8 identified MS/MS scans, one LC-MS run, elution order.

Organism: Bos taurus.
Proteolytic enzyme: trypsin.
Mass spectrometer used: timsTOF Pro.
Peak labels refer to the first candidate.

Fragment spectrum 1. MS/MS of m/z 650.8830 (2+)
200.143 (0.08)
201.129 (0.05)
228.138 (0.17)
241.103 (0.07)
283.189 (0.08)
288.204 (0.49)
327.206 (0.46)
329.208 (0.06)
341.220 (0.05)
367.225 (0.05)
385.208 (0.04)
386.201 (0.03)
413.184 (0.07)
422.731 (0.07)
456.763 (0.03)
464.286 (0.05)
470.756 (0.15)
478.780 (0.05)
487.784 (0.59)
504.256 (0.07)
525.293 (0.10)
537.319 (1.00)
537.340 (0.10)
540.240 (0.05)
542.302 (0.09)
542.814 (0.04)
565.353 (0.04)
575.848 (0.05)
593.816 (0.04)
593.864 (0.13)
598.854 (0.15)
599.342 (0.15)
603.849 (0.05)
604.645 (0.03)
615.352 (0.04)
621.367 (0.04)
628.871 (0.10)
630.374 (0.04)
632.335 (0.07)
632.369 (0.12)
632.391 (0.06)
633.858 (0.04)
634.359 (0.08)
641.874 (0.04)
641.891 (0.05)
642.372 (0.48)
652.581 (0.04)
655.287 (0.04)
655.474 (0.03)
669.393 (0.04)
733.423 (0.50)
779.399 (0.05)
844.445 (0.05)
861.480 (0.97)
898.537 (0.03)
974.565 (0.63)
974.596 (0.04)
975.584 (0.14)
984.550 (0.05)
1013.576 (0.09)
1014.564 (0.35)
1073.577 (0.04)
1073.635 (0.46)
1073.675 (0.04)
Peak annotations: y2+ +LR = 288.204 | y5+ +TKD = 632.369 | y6+ +T = 733.423 | y7+ +Q = 861.480 | y8+ +L = 974.565 | y8++ = 487.784 | y9+ +V = 1073.635 | y9++ = 537.319 | y10++ +I = 593.864 | b2+ +NI = 228.138 | b3+ +V = 327.206 | b6+ +LQT = 669.393 | b8+ +TK = 898.537 | b9+ +D = 1013.576 | y3-NH3+ = 386.201 | y5-NH3+ = 615.352 | y7-NH3+ = 844.445 | y7-NH3++ = 422.731 | y8-H2O++ = 478.780 | a2+ = 200.143 | p-H2O++ = 641.874 | p-NH3++ = 642.372 | int VLQ = 341.220
Ranking:
1. NIVLQTTKDLR (99%)
Modified residues: none | Neutral mass: 1299.751 Da | Stretches of unproven order: T7-K8, L10-R11

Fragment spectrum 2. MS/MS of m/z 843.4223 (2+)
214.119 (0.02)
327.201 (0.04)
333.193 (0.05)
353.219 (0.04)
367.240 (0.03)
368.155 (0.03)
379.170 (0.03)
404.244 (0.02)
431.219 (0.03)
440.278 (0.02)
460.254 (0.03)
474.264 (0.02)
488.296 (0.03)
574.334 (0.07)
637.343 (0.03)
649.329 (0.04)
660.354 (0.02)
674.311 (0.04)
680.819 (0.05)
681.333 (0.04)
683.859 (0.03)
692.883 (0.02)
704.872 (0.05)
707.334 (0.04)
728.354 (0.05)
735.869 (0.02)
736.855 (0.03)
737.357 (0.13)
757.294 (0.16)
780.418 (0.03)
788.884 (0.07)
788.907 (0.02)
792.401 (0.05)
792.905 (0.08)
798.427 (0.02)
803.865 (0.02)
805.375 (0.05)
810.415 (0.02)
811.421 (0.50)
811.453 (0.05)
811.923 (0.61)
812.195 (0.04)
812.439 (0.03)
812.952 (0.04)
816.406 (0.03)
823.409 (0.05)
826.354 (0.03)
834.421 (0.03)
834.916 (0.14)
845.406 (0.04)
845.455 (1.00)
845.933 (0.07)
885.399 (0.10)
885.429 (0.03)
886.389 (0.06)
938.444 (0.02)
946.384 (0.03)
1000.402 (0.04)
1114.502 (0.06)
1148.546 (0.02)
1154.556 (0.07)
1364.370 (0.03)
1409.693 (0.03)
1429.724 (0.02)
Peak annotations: y3+ +M(ox)GR = 379.170 | y7+ = 757.294 | y8+ +K = 885.399 | y9+ +D = 1000.402 | y13++ = 736.855 | b2+ +NV = 214.119 | b3+ +I = 327.201 | b4+ +F = 474.264 | y13-NH3++ = 728.354 | p-H2O++ = 834.421 | p-NH3++ = 834.916
Ranking:
1. NVIFVIDKSGSM(ox)M(ox)GR (90%)
Modified residues: oxidation on M12 and oxidation on M13 | Neutral mass: 1684.830 Da | Stretches of unproven order: N1-V2, V5-I6, S9-M12, M13-R15

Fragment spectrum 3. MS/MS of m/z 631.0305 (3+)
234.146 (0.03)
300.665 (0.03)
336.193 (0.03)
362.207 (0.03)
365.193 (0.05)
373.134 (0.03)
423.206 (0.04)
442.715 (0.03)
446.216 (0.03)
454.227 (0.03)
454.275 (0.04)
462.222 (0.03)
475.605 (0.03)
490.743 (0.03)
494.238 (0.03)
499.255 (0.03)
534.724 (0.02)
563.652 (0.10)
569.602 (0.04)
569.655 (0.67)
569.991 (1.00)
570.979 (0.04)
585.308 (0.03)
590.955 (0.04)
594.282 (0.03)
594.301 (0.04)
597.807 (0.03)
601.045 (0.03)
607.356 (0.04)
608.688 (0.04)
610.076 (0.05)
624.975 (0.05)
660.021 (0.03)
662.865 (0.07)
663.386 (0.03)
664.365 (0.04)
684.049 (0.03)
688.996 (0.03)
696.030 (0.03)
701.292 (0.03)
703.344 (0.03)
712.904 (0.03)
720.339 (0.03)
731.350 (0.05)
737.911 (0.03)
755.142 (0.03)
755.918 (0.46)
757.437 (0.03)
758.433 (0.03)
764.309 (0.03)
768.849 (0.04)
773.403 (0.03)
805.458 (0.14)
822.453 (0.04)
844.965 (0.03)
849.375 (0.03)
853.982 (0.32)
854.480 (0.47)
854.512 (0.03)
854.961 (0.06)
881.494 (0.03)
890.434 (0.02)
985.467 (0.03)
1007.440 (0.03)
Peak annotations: y2+ +SK = 234.146 | y4+ +GA = 362.207 | y5+ +H = 499.255 | y13++ = 662.865 | y15++ +SV = 755.918 | y16++ +V = 805.458 | y17++ +P = 853.982 | y17+++ = 569.655 | y18+++ +L = 607.356 | y9-H2O++ = 454.275 | y17-H2O++ = 844.965 | y17+++ isotope = 569.991 | y17++ isotope = 854.480
Ranking:
1. ALPVSVADGRLLVTHGASK (90%)
Modified residues: none | Neutral mass: 1890.070 Da | Stretches of unproven order: S5-V6, A7-T14, G16-A17, S18-K19

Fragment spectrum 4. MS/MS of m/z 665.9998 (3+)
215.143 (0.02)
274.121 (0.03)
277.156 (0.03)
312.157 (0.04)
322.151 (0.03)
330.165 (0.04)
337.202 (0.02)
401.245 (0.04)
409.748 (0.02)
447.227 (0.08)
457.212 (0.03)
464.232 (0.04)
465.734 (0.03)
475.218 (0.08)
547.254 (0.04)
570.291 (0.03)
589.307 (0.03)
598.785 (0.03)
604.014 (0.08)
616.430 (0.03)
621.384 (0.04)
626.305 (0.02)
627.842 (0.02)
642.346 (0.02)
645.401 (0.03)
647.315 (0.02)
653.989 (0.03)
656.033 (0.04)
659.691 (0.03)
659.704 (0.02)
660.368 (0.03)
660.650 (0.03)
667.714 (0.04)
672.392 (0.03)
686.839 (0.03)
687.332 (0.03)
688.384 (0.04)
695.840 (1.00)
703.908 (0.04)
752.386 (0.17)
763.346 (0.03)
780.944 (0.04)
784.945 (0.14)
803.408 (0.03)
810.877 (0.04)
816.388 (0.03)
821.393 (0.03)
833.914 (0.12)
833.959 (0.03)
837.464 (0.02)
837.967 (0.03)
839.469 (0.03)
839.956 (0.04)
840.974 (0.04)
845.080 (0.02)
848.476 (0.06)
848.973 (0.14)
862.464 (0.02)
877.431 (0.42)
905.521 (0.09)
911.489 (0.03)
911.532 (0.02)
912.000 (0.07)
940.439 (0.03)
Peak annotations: y8++ = 547.254 | y10++ +SL = 647.315 | y11++ +P = 695.840 | y12++ +L = 752.386 | y13++ +Y = 833.914 | y14++ +S = 877.431 | b3+ +ELS = 330.165 | y7-NH3++ = 457.212 | y11-H2O++ = 686.839 | y11-NH3++ = 687.332 | b3-H2O+ = 312.157 | b4-H2O+ = 475.218 | int YL = 277.156
Ranking:
1. ELSYLPSLYDYSAYRR (90%)
Modified residues: none | Neutral mass: 1994.978 Da | Stretches of unproven order: E1-L2, S7-L8, Y9-R16

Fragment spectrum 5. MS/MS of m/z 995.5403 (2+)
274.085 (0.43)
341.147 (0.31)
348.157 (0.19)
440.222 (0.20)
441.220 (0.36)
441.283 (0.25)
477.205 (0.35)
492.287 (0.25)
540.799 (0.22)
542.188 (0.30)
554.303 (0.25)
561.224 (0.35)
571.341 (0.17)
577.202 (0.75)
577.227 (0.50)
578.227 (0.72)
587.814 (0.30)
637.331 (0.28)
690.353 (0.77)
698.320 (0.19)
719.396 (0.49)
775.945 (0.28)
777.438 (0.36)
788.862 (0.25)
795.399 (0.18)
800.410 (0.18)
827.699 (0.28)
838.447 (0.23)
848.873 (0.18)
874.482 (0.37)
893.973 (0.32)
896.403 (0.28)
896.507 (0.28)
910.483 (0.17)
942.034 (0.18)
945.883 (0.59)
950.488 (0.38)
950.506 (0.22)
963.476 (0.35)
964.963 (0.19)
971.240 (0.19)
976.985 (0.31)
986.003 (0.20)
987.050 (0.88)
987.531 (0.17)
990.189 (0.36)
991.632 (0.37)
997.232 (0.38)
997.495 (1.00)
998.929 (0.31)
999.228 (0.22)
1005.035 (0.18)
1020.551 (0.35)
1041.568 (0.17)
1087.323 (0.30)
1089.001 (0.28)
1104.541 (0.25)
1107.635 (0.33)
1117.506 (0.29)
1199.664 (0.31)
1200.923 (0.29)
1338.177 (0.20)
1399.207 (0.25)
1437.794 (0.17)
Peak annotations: y14+ = 1437.794 | y14++ = 719.396 | y15++ +I = 775.945 | y18++ +GAI = 896.507 | b5+ = 440.222 | b7+ +IH = 690.353 | b9+ +FI = 950.506 | y9-H2O+ = 838.447 | b12-NH3++ = 587.814
Ranking:
1. (pyro)-QSGAIIHFIALGPDAAQAVK (90%)
Modified residues: cyclisation to pyroglutamate on the N-terminus | Neutral mass: 1989.066 Da | Stretches of unproven order: Q1-S2, G3-I5, F8-I9, A10-K20

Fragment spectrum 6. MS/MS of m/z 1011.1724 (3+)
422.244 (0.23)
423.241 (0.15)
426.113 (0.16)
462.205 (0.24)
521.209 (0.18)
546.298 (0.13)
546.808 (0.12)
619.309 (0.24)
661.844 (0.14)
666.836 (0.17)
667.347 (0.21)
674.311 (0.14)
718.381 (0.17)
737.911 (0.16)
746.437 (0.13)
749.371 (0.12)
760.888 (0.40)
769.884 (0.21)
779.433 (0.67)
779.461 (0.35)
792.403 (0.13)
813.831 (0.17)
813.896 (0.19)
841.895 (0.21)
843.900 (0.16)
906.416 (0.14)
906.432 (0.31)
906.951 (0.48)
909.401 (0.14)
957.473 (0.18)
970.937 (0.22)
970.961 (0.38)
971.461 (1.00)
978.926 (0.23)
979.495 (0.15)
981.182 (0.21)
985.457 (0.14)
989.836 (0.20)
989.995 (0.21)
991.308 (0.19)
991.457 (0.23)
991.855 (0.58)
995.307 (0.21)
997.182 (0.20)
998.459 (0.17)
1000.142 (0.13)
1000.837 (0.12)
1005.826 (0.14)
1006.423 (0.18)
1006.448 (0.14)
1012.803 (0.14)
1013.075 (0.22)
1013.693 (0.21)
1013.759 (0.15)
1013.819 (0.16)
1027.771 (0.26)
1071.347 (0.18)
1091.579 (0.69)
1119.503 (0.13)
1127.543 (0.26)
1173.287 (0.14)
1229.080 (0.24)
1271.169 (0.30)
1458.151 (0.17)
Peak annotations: y3+ +QFK = 422.244 | y6+ +PIF = 779.433 | y9+ +PSQ = 1091.579 | y9++ = 546.298 | b11++ = 619.309 | b13++ +IF = 749.371 | b14++ +E = 813.896 | b16++ +GQ = 906.432 | b17++ +E = 970.961 | b12-H2O++ = 666.836 | p-CH4SO+++ = 989.836 | int PM(ox)EF = 521.209
Ranking:
1. FSGPLKPM(ox)EFSIFEGQEPSQPIFQFK (90%)
Modified residues: oxidation on M8 | Neutral mass: 3030.495 Da | Stretches of unproven order: F1-S11, I12-F13, G15-Q16, P18-Q20, P21-F23, Q24-K26

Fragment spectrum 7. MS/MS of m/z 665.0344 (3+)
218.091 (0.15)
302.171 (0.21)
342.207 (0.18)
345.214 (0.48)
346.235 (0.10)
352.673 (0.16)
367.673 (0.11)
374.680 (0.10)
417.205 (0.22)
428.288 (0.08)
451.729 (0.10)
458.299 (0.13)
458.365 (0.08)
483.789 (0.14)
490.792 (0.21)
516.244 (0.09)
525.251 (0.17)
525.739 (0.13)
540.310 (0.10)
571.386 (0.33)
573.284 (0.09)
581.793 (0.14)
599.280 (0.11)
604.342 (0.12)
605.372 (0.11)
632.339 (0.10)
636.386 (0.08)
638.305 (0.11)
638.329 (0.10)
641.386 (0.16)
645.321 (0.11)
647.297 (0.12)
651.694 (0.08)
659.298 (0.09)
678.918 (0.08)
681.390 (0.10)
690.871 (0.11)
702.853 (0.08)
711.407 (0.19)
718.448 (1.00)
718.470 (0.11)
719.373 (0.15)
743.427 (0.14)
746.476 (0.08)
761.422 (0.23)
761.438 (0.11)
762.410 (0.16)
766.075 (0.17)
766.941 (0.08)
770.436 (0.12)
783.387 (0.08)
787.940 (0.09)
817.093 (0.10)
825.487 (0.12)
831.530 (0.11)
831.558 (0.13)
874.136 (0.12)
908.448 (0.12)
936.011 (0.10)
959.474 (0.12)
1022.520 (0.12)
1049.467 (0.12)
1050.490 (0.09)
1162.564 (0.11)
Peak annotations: y3+ +PTK = 345.214 | y4+ +I = 458.299 | y5+ +L = 571.386 | y6+ +F = 718.448 | y7+ +L = 831.530 | b7++ = 417.205 | b9+ +TD = 1049.467 | b9++ = 525.251 | b10+ +I = 1162.564 | b10++ = 581.793 | b11++ +L = 638.329 | b9-H2O++ = 516.244 | b10-NH3++ = 573.284 | b12-H2O++ = 702.853
Ranking:
1. KTM(ox)VDLETDILFLIPTK (90%)
Modified residues: oxidation on M3 | Neutral mass: 1992.081 Da | Stretches of unproven order: K1-E7, T8-D9, P15-K17

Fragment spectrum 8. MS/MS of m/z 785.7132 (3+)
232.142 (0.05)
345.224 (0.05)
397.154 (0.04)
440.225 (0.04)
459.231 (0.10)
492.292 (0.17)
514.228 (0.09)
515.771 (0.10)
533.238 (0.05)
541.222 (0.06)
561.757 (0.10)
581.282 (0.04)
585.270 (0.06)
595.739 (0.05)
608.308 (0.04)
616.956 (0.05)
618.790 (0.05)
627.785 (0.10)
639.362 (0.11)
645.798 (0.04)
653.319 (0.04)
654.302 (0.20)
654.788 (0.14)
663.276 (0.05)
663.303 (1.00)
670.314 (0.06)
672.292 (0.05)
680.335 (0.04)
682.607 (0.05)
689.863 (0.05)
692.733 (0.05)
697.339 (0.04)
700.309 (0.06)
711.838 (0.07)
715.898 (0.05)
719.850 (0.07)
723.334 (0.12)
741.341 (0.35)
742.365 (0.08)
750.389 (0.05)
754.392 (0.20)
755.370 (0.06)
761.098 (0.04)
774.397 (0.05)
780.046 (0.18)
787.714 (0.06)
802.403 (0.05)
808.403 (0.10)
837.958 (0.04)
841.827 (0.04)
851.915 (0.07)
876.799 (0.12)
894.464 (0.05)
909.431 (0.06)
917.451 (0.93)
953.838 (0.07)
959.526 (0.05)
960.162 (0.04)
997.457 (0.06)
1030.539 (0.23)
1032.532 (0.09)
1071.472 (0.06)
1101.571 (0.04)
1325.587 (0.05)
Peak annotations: y2+ +GR = 232.142 | y3+ +I = 345.224 | y4+ +F = 492.292 | y5+ +F = 639.362 | y6+ +D = 754.392 | y7+ +Y = 917.451 | y7++ = 459.231 | y8+ +I = 1030.539 | y8++ = 515.771 | y9+ +A = 1101.571 | y10++ +N = 608.308 | y12++ +SG = 680.335 | b5+ = 541.222 | b6+ +L = 654.302 | b7+ +S = 741.341 | b9+ +PA = 909.431 | b14+ = 1325.587 | b7-H2O+ = 723.334 | p-NH3+++ = 780.046 | int PASSGN = 514.228
Ranking:
1. APQDELSPASSGNAIYDFFIGR (99%)
Modified residues: none | Neutral mass: 2354.118 Da | Stretches of unproven order: A1-E5, P8-A9, S11-G12, G21-R22